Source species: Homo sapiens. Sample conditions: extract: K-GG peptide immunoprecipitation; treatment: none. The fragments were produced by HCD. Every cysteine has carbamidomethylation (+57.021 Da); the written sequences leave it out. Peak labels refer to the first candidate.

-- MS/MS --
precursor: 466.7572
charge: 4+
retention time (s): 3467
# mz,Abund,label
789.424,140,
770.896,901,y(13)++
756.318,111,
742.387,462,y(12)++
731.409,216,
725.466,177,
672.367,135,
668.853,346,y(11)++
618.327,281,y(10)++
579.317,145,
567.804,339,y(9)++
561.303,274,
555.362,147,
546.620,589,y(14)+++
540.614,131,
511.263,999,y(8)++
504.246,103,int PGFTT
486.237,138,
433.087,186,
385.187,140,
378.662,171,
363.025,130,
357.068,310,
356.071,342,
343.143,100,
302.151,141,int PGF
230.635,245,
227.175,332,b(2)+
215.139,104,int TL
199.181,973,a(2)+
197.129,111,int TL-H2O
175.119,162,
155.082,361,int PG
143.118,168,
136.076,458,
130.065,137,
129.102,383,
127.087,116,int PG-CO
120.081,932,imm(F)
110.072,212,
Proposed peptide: LLPGFTTLGFKDERRN (confidence 90%)
Elemental formula: C84H134N24O24
Calculated mass: 1863.0003 Da
Error: -0.3 ppm
Matched intensity: 60%
Protein: Bromodomain-containing protein 9 (BRD9, Q9H8M2)
Residues: 363-378
Neutral mass: 1863.000 Da
Order not fixed by the main ion series: G9-N16